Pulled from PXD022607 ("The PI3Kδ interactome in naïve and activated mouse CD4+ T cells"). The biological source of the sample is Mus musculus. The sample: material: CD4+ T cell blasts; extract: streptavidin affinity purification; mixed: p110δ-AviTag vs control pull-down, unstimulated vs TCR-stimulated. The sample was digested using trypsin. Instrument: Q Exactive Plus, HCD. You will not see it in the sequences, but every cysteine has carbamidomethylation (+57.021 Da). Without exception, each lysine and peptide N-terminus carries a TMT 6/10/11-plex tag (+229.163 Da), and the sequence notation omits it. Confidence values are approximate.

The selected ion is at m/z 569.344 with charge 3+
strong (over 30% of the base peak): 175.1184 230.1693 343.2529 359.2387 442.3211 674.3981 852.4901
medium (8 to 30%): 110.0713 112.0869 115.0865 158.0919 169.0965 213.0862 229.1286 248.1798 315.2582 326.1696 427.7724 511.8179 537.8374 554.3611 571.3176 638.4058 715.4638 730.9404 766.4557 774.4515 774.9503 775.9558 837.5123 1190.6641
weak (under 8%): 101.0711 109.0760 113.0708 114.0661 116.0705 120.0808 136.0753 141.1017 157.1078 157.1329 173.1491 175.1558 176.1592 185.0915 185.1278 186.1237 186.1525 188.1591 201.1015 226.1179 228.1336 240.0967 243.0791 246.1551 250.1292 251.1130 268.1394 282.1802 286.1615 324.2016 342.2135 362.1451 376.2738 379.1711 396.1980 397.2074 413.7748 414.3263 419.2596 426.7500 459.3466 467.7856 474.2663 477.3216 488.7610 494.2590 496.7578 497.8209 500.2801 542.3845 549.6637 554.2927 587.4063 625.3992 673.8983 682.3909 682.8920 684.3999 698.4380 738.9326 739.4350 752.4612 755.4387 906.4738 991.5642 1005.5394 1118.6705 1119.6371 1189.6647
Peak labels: 175.1184 = y1, 246.1551 = y2, 359.2387 = y3, 474.2663 = y4, 571.3176 = y5, 286.1615 = y5^2, 684.3999 = y6, 755.4387 = y7, 852.4901 = y8, 426.7500 = y8^2, 682.3909 = y12^2, 343.2529 = b1, 442.3211 = b2, 698.4380 = b4, 427.7724 = b5^2, 511.8179 = b7^2, 674.3981 = b10^2, 730.9404 = b11^2, 766.4557 = b12^2, 157.1078 = y1-H2O, 158.0919 = y1-NH3, 229.1286 = y2-NH3, 342.2135 = y3-NH3, 554.2927 = y5-NH3, 991.5642 = y9-NH3, 837.5123 = b5-NH3, 419.2596 = b5-NH3^2, 467.7856 = b6-NH3^2, 315.2582 = a1, 414.3263 = a2, 542.3845 = a3, 141.1017 = int. PA-CO, 157.1329 = int. AL-CO, 169.0965 = int. PA, 185.0915 = int. PD-CO, 185.1278 = int. AL, 213.0862 = int. PD, 228.1336 = int. VQ, 282.1802 = int. PAL, 326.1696 = int. LPD, 397.2074 = int. ALPD, 494.2590 = int. PALPD, 101.0711 = Imm-Q, 112.0869 = Imm-R-NH3, 230.1693 = intact tag, 682.8920 = y12^2+i
Interpretation: LVQQRPALPDLAR 99%
Molecular formula: C73[13C]4H133N22[15N]O20; Monoisotopic mass: 1705.0202 Da; Explained intensity: 69%; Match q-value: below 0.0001; Protein: HEAT repeat-containing protein 3 (Heatr3, Q8BQM4); Location: 65-77; Measured neutral mass: 1705.010 Da; Residues whose order the peaks leave open: none